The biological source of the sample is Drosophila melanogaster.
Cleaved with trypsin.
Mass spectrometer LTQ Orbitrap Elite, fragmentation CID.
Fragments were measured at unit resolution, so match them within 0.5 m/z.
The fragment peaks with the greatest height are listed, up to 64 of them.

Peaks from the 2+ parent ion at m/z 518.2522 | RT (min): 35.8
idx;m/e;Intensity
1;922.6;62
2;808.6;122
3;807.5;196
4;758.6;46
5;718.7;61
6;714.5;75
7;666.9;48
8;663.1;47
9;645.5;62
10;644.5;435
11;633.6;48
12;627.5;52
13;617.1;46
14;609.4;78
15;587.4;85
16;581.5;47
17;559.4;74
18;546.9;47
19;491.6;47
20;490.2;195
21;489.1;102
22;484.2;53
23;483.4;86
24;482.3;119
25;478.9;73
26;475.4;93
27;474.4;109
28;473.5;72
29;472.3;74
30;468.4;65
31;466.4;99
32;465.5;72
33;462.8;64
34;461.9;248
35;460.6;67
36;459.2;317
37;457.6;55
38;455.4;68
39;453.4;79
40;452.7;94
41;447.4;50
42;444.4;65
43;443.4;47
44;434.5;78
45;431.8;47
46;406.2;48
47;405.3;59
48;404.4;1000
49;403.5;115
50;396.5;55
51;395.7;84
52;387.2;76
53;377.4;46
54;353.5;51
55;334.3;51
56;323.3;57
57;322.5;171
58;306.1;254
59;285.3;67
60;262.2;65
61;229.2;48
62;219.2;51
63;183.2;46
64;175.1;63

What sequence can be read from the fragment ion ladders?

Precursor m/z = 518.2522, charge = 2+, neutral mass = 1034.490 Da.

y ladder, read from the C-terminal end, beginning with water plus a proton (19.018):
y? 459.2: +440.2 = residues left unassigned
y? 587.4: +128.2 = K/Q
y? 644.5: +57.1 = G
y? 807.5: +163.0 = Y
y? 922.6: +115.1 = D
How far from the last y ion to MH+? 112.9 = L/I

Here is the b series, read from the N-terminus and starting from a proton (1.007):
b2 229.2: +228.2 = possibly D + L/I, or E + V, or M + P, or N + N
b? 714.5: +485.3 = residues left unassigned
Mass difference, last b ion to MH+ minus H2O: 303.0 = possibly F + R, or M(+15.99) + R

Across the two ladders, b 714.5 to the complement of y 459.2: 137.2 = H

These singly charged ions give only part of the sequence: LDYG(K/Q)H(303.0 Da). Any L could be I.

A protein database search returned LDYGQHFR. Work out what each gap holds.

303.0 Da is FR, whose residues add up to 303.170.
Calculated mass 1034.493 Da; observed 1034.490 Da.

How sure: 99%
Peak annotations:
459.2,y3
587.4,y4
644.5,y5
807.5,y6
404.4,y6++
922.6,y7
461.9,y7++
229.2,b2
714.5,b6
627.5,y5-NH3
559.4,b5-H2O
645.5,y5 iso1
808.6,y6 iso1